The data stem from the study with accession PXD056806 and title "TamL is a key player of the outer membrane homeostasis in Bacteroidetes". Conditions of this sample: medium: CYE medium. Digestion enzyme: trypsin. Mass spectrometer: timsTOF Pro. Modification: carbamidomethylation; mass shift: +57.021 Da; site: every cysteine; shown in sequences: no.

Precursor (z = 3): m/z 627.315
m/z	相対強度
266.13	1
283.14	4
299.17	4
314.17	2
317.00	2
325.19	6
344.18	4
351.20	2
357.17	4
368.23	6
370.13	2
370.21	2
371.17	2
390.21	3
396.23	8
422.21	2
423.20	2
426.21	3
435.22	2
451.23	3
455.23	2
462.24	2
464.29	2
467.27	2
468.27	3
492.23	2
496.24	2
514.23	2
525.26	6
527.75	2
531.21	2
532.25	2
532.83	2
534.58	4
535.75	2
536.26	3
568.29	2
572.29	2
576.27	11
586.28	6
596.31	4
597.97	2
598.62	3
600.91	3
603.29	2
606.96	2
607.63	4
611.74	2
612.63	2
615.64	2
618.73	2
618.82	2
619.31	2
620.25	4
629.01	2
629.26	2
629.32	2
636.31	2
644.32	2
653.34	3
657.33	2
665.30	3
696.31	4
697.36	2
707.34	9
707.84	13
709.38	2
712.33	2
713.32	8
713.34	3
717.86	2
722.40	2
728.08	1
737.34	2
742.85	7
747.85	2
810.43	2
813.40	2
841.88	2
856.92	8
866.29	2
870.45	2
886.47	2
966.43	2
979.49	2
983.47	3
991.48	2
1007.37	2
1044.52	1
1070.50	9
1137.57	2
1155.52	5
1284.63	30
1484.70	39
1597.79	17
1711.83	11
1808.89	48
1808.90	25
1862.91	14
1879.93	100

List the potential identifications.
#1 APNLAELTSNGVHEGTNR 0.99

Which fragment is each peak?
1879.93 prec | 1808.89 y17 | 1484.70 y14 | 1284.63 y12 | 1597.79 y15 | 707.84 y13²⁺ iso1 | 1711.83 y16 | 576.27 y5 | 1070.50 y10 | 707.34 y13²⁺ | 396.23 b4 | 742.85 y14²⁺ | 368.23 a4 | 586.28 y11²⁺ | 325.19 internal PNL | 596.31 b6 | 283.14 b3 | 357.17 y6²⁺ | 344.18 internal ELT | 299.17 internal NLA | 696.31 y6-NH3 | 390.21 y3 | 713.34 y6 | 426.21 y8-H2O²⁺ | 983.47 y9 | 709.38 b7 | 435.22 y8²⁺ | 644.32 b13-NH3²⁺ | 966.43 y9-NH3 | 535.75 y10²⁺ | 810.43 b8 | 737.34 b15-NH3²⁺ | 492.23 y9²⁺ | 314.17 internal LAE | 423.20 internal GVHE

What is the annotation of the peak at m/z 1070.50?
For m/z 1070.50, the assignment is y10: the last 10 residues (SNGVHEGTNR), charge 1+.